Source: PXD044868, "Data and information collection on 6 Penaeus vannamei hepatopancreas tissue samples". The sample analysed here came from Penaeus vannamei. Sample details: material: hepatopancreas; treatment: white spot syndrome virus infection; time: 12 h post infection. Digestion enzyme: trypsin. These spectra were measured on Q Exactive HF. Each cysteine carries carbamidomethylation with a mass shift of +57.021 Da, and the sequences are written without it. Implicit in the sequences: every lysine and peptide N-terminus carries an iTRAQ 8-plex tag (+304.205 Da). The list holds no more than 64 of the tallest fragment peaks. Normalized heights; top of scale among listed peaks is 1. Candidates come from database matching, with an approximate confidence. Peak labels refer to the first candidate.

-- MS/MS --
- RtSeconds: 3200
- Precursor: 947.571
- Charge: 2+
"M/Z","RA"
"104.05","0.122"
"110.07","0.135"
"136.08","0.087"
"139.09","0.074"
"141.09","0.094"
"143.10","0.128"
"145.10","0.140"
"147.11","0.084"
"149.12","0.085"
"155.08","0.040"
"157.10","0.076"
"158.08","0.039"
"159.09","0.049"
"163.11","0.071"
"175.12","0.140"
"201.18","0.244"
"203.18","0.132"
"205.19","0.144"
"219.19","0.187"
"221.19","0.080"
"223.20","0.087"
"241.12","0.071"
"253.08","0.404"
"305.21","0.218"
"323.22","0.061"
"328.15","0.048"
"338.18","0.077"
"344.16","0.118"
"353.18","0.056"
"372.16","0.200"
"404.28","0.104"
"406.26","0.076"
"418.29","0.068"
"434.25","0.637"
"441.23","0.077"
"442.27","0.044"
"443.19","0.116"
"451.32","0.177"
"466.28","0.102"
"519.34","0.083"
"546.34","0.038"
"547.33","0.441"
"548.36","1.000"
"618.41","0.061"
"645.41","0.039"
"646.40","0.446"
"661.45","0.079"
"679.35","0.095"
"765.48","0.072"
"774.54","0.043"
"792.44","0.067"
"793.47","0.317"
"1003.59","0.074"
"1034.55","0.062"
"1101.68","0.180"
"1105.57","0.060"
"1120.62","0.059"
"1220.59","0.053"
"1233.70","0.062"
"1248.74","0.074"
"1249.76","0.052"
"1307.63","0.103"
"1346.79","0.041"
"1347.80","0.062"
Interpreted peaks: 328.15 [internal-PTE], 406.26 [a1], 434.25 [b1], 441.23 [internal-PTEL], 451.32 [y1], 519.34 [a2], 547.33 [b2], 548.36 [y2], 618.41 [a3], 646.40 [b3], 661.45 [y3], 765.48 [a4], 774.54 [y4], 793.47 [b4], 1101.68 [y7], 1120.62 [b7], 1233.70 [b8], 1248.74 [y8], 1346.79 [b9], 1347.80 [y9]
Matches:
1. EIVFPTELIPK 0.99
PTMs: only the fixed ones
Molecular formula: C76[13C]14H148N18[15N]2O23
Calculated monoisotopic mass: 1893.1437 Da
Explained intensity: 47%
Bonds covered: 8 of 10
Protein match: Uncharacterized protein (C7M84_009146, A0A3R7M492)
Protein positions: 104-114
Organism: Penaeus vannamei
Observed mass: 1893.127 Da
Residues the ladder does not order: P5-E7